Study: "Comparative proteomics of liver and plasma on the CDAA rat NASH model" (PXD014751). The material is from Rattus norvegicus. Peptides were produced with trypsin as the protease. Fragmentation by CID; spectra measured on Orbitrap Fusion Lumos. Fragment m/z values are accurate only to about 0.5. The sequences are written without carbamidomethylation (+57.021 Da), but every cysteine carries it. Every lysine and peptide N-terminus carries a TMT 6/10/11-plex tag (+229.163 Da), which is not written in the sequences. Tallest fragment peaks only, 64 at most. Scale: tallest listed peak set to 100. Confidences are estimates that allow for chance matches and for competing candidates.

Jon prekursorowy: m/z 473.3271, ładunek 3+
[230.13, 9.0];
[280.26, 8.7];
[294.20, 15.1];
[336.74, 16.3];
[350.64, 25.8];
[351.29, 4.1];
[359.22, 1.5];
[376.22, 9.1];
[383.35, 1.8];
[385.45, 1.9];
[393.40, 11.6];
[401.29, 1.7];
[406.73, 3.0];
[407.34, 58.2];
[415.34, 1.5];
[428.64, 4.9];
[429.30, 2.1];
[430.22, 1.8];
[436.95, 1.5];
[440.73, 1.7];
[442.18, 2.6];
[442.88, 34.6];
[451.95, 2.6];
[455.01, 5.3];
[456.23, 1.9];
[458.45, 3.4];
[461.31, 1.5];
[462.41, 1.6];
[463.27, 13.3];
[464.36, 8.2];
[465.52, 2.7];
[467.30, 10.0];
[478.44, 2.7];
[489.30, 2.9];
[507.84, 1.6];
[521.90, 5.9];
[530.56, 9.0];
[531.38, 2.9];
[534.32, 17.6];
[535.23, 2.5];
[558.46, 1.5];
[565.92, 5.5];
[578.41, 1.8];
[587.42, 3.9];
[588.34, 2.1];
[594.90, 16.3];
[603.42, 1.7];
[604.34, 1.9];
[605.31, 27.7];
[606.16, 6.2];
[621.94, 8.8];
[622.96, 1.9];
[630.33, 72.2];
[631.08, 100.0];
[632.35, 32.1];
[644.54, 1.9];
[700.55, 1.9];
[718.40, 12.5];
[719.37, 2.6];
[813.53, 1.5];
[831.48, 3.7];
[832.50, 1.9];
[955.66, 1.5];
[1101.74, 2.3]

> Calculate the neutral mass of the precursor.
M = (m/z − 1.00728) × 3 = 1416.959 Da.

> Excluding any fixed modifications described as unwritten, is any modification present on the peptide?
No modifications to list.

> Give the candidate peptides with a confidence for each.
KILAASK
Conf.: 99%

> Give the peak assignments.
407.34 -> b3^2, 442.88 -> b4^2, 605.31 -> y4, 350.64 -> b2^2 or y5-H2O^2, 534.32 -> y3, 294.20 -> b1^2 or y4-H2O^2, 463.27 -> y2, 718.40 -> y5, 467.30 -> precursor-H2O^3, 376.22 -> y1, 606.16 -> y4 13C, 521.90 -> b6^2, 587.42 -> b1, 831.48 -> y6, 478.44 -> b5^2, 719.37 -> y5 13C, 535.23 -> y3 13C, 832.50 -> y6 13C, 955.66 -> b5